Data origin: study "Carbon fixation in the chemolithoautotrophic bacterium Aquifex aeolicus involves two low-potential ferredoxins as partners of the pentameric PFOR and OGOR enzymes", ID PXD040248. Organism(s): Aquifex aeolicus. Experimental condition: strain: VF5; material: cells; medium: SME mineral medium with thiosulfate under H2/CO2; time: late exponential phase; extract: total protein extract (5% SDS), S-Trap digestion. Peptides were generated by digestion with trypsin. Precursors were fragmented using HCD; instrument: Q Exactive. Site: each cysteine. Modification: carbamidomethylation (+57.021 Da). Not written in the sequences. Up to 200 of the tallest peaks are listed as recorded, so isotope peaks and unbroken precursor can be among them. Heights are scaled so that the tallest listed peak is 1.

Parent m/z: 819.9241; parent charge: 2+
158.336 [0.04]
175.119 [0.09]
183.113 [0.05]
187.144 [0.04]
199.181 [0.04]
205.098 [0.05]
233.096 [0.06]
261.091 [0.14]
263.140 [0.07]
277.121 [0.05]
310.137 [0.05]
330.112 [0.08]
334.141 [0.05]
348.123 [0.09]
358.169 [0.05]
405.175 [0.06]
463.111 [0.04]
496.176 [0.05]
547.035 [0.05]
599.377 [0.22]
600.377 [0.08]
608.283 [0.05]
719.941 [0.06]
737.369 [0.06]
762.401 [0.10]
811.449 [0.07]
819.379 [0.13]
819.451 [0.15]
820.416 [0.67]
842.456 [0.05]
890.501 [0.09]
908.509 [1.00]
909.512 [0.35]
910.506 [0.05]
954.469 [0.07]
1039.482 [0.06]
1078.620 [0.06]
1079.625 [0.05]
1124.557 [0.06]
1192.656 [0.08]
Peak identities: [(233.096, "a2"), (261.091, "b2"), (330.112, "b3-H2O"), (348.123, "b3"), (358.169, "internal-SVNG"), (599.377, "y5"), (600.377, "y5 isotope"), (811.449, "y7"), (890.501, "y8-H2O"), (908.509, "y8"), (909.512, "y8 isotope"), (1078.620, "y10"), (1079.625, "y10 isotope"), (1192.656, "y11")]
Likeliest peptide: MESVNGLPPDPEILK, very strong
Mods: none | Chemical formula: C72H119N17O24S | Monoisotopic mass: 1637.8335 Da | Intensity explained: 52% | Cleavages seen: 7 of 14 | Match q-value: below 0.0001 | Organism: Aquifex aeolicus | Measured neutral mass: 1637.834 Da